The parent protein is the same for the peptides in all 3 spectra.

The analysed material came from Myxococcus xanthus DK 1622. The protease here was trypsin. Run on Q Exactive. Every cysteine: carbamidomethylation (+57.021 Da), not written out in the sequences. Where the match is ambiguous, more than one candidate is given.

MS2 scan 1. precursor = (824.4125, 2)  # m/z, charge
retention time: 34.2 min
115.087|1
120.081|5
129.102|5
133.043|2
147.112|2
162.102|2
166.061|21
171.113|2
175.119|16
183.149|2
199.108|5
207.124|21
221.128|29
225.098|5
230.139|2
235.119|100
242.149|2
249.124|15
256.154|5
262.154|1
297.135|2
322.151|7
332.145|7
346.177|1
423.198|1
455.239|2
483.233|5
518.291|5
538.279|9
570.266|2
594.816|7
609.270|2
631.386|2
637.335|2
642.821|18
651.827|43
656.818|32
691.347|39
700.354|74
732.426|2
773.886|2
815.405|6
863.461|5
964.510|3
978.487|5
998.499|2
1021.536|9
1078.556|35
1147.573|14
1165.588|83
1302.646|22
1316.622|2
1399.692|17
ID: TFPHSGGTMTLTLER
Est. probability: 99%
Peak labels: 175.12: y1; 518.29: y4; 732.43: y6; 863.46: y7; 964.51: y8; 1021.54: y9; 1078.56: y10; 1165.59: y11; 1302.65: y12; 651.83: y12++; 1399.69: y13; 700.35: y13++; 773.89: y14++; 249.12: b2; 346.18: b3; 483.23: b4; 570.27: b5; 1147.57: y11-H2O; 642.82: y12-H2O++; 691.35: y13-H2O++; 609.27: b6-H2O; 221.13: a2; 455.24: a4; 815.41: parent-H2O++; 207.12: internal PH-CO; 225.10: internal HS; 235.12: internal PH; 322.15: internal PHS; 120.08: imm(F)

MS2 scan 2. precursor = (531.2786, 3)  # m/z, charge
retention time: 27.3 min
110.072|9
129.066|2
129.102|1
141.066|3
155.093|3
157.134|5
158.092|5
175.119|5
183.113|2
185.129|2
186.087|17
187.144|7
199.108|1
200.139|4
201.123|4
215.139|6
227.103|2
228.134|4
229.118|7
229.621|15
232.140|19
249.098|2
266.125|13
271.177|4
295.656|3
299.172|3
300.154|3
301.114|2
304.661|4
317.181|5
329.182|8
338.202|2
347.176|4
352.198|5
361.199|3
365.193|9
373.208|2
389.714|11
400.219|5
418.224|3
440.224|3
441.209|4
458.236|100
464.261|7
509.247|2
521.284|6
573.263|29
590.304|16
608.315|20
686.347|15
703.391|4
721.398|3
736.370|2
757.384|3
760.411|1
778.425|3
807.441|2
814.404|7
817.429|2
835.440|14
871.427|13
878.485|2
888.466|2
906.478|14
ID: HQVVGSLGGAIDPEGR
Est. probability: 99%
Peak labels: 175.12: y1; 232.14: y2; 458.24: y4; 229.62: y4++; 573.26: y5; 686.35: y6; 757.38: y7; 814.40: y8; 871.43: y9; 266.13: b2; 365.19: b3; 464.26: b4; 521.28: b5; 608.32: b6; 304.66: b6++; 721.40: b7; 361.20: b7++; 778.43: b8; 389.71: b8++; 835.44: b9; 418.22: b9++; 906.48: b10; 158.09: y1-NH3; 440.22: y4-H2O; 441.21: y4-NH3; 249.10: b2-NH3; 590.30: b6-H2O; 295.66: b6-H2O++; 703.39: b7-H2O; 352.20: b7-H2O++; 760.41: b8-H2O; 817.43: b9-H2O; 888.47: b10-H2O; 878.49: a10; 129.07: internal GA; 157.13: internal AI-CO; 183.11: internal SL-H2O; 185.13: internal AI; 186.09: internal GGA; 199.11: internal PE-CO; 200.14: internal QV-CO; 201.12: internal SL; 227.10: internal PE; 228.13: internal QV; 229.12: internal ID; 299.17: internal LGGA; 300.15: internal AID; 110.07: imm(H)

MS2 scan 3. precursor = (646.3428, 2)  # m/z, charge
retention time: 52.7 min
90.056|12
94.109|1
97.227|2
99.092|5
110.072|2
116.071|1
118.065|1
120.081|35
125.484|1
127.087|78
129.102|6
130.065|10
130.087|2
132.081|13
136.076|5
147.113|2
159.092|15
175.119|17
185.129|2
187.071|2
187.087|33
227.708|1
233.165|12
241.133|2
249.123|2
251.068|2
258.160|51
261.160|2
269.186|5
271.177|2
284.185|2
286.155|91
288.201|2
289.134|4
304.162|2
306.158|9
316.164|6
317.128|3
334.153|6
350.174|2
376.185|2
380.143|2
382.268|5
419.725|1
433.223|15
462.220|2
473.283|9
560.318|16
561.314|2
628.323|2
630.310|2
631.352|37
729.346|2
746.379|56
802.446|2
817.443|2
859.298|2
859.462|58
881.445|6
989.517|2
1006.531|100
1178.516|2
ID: VWFLDASGQIR
Est. probability: 99%
Peak labels: 175.12: y1; 288.20: y2; 473.28: y4; 560.32: y5; 631.35: y6; 746.38: y7; 859.46: y8; 1006.53: y9; 286.16: b2; 433.22: b3; 271.18: y2-NH3; 729.35: y7-NH3; 258.16: a2; 187.07: internal DA; 233.17: internal FL-CO; 261.16: internal FL; 306.16: internal WF-CO; 334.15: internal WF; 376.19: internal FLD; 120.08: imm(F); 159.09: imm(W)

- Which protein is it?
  Uncharacterized protein (MXAN_4641, Q1D3G6).

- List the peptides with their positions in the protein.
  TFPHSGGTMTLTLER (80-94), VWFLDASGQIR (421-431), HQVVGSLGGAIDPEGR (495-510).

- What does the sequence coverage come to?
  42 out of 533 residues (8%).